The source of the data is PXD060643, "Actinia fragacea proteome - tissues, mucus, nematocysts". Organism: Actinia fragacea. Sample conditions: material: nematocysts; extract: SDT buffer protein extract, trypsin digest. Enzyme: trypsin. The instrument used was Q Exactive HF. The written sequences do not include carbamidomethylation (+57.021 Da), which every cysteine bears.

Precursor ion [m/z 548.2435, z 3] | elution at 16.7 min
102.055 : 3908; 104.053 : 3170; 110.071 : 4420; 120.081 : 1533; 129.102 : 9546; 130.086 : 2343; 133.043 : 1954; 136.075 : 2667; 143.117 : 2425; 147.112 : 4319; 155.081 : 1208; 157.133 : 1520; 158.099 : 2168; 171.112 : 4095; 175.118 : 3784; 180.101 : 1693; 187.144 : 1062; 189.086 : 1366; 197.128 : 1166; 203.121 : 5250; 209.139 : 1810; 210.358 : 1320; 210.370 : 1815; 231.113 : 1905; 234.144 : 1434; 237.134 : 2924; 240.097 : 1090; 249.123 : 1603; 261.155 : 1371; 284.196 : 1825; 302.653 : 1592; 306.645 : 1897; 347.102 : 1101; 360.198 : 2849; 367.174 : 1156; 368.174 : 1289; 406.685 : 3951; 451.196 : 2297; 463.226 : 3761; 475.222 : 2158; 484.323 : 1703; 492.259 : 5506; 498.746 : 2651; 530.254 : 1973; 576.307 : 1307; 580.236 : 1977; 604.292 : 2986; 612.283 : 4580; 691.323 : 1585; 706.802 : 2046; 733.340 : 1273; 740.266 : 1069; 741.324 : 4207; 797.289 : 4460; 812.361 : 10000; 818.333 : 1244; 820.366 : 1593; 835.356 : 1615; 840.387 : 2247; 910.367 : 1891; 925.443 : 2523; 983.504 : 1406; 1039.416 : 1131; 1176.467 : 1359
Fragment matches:
| m/z | ion |
|---|---|
| 147.112 | y1 +K |
| 234.144 | y2 +S |
| 451.196 | y4 +GC |
| 580.236 | y5 +E |
| 740.266 | y6 +C |
| 797.289 | y7 +G |
| 910.367 | y8 +L |
| 1039.416 | y9 +E |
| 1176.467 | y10 +H |
| 706.802 | y12++ +HV |
| 231.113 | b2 +MV |
| 368.174 | b3 +H |
| 604.292 | b5 +VH |
| 302.653 | b5++ |
| 733.340 | b6 +E |
| 367.174 | b6++ |
| 129.102 | y1-H2O |
| 130.086 | y1-NH3 |
| 203.121 | a2 |
| 576.307 | a5 |
| 347.102 | internal GCE |
| 102.055 | immonium E |
| 104.053 | immonium M |
| 110.071 | immonium H |
| 133.043 | immonium C(cam) |
Call: MVHVHELGCEGCSK (firm)
Modifications: only the fixed ones
Formula: C66H107N21O22S3
Monoisotopic mass: 1641.7062 Da
Precursor mass error: +1.5 ppm
Bond coverage: 11 of 13
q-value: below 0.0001
From protein: Protein transport protein SEC23 (LOC116294867, A0A6P8I0K2)
Position in protein: 173-186
Order not fixed by the main ion series: M1-V2, G11-C12